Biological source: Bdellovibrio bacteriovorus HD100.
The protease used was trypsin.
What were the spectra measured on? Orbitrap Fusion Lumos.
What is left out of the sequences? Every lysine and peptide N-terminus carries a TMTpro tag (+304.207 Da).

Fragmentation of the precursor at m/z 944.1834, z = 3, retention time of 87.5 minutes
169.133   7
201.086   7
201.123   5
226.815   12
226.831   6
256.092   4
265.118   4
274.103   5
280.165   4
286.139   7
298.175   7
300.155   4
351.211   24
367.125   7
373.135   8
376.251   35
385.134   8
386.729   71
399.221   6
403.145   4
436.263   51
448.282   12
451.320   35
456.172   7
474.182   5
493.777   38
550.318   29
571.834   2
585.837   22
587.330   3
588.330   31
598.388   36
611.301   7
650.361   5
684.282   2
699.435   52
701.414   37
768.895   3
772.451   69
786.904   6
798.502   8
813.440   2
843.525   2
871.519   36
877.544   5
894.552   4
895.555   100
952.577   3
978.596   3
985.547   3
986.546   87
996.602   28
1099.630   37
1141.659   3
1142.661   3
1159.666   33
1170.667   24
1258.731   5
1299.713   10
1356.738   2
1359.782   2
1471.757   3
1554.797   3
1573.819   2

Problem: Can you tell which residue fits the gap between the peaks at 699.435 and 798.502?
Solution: Observed 99.067, residue mass 99.068, matched to valine (V).

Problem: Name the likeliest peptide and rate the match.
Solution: APDLAVDIAEGDTVYTPVTFK, firm

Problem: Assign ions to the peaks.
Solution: y5 = 895.56 | b7 = 986.55 | b5 = 772.45 | y3 = 699.44 | b4 = 701.41 | b8 = 1099.63 | y2 = 598.39 | b6 = 871.52 | b1 = 376.25 | y1 = 451.32 | y7 = 1159.67 | b3 = 588.33 | y6 = 996.60 | b9 = 1170.67 | y5^2+ = 448.28 | b10 = 1299.71 | int AEGD = 373.14 | y4 = 798.50 | int AVD = 286.14 | int TPV = 298.18 | int PDLAVD = 611.30 | int AE = 201.09 | int DLAV = 399.22 | int TV = 201.12 | y8 = 1258.73 | int GDT = 274.10 | y5-H2O = 877.54 | int YT = 265.12 | int GDT-H2O = 256.09 | int DLA = 300.16 | int TPV-H2O = 280.17 | int EGDT = 403.15 | y7-H2O 13C = 1142.66 | y7-H2O = 1141.66 | y6-H2O = 978.60 | b13-H2O = 1554.80 | b12 = 1471.76 | y9 = 1359.78 | b11 = 1356.74 | a6 = 843.53

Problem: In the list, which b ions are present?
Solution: b1, b3, b4, b5, b6, b7, b8, b9, b10, b11 and b12.

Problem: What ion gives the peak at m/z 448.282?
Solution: Ion y5^2+ is the peak at m/z 448.282: the last 5 residues (PVTFK), charge 2+.

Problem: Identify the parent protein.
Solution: Uncharacterized protein (Bd2726, Q6MJP4), residues 279 to 299.